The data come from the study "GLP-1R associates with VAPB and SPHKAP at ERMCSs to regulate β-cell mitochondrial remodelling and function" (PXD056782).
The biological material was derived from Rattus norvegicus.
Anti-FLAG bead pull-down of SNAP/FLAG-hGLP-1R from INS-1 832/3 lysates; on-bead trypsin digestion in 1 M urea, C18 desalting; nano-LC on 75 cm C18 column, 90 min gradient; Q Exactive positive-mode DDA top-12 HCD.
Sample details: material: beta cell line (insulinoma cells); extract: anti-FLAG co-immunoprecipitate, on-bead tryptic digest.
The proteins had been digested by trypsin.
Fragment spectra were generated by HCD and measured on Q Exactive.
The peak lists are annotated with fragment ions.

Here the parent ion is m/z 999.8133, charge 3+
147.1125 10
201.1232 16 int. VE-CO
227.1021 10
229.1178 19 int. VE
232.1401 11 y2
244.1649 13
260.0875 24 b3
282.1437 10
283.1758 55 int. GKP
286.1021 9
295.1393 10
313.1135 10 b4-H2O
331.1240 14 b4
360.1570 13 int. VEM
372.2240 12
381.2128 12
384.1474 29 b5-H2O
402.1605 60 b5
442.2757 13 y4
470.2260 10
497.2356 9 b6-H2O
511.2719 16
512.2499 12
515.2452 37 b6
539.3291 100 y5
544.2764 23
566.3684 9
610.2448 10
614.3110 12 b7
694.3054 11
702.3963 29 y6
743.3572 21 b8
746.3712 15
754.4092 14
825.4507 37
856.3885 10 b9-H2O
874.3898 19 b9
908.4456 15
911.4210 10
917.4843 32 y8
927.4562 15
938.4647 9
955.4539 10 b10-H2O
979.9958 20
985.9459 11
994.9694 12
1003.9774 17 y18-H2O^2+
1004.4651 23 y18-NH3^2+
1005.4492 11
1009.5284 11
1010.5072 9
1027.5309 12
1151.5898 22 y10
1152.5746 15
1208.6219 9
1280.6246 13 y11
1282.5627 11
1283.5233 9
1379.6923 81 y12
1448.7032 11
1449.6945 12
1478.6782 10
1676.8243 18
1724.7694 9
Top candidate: SGDAAIVEMVP[Oxidation]GKPM[Oxidation]CVESFSQYPPLGR
ID confidence: moderate, 80%
Alternatives: SGDAAIVEM[Oxidation]VPGKPM[Oxidation]CVESFSQYPPLGR [very low, 10%]; SGDAAIVEMVPGKP[Oxidation]M[Oxidation]CVESFSQYPPLGR [very low, 10%]
Localization is not certain.